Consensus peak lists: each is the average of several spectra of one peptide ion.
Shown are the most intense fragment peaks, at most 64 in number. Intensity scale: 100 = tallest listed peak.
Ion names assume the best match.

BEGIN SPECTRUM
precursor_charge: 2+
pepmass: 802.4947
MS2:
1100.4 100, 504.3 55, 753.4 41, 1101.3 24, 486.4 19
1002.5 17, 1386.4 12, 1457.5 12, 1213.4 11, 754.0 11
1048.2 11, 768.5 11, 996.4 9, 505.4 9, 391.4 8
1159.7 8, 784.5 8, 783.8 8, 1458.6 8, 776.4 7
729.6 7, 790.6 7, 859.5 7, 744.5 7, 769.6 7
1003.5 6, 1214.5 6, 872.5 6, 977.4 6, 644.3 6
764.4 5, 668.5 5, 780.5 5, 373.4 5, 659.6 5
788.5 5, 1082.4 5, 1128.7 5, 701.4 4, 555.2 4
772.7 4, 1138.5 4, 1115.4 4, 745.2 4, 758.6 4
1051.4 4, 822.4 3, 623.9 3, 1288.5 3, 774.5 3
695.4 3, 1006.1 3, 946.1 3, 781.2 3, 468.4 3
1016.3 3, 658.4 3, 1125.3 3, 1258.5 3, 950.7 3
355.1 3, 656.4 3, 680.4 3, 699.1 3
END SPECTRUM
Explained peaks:
y3-H2O	355.1
b5	504.3
b5 iso1	505.4
y10-H2O	1082.4
y10	1100.4
y10 iso1	1101.3
y11 or b12-H2O	1213.4
b14	1457.5
b14 iso1	1458.6
Matches:
- GVSFIPGVITLFILK (confidence 0.85)
Modified residues: none | Calculated monoisotopic mass: 1602.9749 Da | Cleavages seen: 2 of 14 | Stretches of unproven order: G1-I5, P6-L14

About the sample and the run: Sample from Gallus gallus. Method used for fragmentation: CID. The fragment scans are low resolution (about ±0.5 m/z).